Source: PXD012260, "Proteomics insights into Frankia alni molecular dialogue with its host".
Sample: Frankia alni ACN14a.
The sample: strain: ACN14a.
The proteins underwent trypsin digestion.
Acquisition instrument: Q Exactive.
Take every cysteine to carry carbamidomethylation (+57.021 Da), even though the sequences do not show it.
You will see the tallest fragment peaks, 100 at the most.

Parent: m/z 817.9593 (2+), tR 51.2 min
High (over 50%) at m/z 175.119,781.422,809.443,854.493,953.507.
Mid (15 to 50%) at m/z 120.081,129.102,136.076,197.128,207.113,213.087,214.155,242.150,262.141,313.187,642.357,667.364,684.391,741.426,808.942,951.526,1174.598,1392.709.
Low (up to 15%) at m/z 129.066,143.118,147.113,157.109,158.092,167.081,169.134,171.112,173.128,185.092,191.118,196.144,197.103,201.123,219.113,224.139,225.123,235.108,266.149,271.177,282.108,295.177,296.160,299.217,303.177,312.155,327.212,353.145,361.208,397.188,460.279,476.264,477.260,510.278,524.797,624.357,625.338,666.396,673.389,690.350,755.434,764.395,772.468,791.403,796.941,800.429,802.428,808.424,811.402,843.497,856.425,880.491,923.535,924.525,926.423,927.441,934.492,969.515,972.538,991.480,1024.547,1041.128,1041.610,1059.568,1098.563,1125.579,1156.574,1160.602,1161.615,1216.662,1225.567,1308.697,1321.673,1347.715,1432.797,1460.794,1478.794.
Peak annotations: 143.118 = internal-GL-CO; 157.109 = y1-H2O; 158.092 = y1-NH3; 171.112 = internal-GL; 175.119 = y1; 197.103 = b2-NH3; 266.149 = internal-APP; 271.177 = y2-NH3; 299.217 = a3; 327.212 = b3; 397.188 = internal-PPAM; 476.264 = b9²⁺; 510.278 = internal-PPAML; 524.797 = b10²⁺; 666.396 = b6; 667.364 = y6-NH3; 684.391 = y6; 755.434 = y7; 764.395 = b7-NH3; 781.422 = b7; 808.942 = parent-H2O²⁺; 809.443 = parent-NH3²⁺; 854.493 = y8; 880.491 = b8; 923.535 = a9; 934.492 = b9-NH3; 951.526 = b9; 969.515 = y9; 1098.563 = y10; 1216.662 = b12; 1308.697 = y12; 1347.715 = b13; 1432.797 = a14; 1460.794 = b14; 1478.794 = y14
Best hit: RGLPLEDVAPPAMLR 99%
Modified residues: none
Elemental formula: C72H123N21O20S
Theoretical neutral mass: 1633.8974 Da
Matched intensity: 47%
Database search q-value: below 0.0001
Protein's organism: Frankia alni
Likely interfering peptide: SFYKLGDDIADTTAPDVPIEQR/3 at m/z 817.74, with 235.108 = b2; 303.177 = y2; 642.357 = y5; 741.426 = y6; 811.402 = b7; 926.423 = b8; 953.507 = y8; 1024.547 = y9; 1225.567 = b11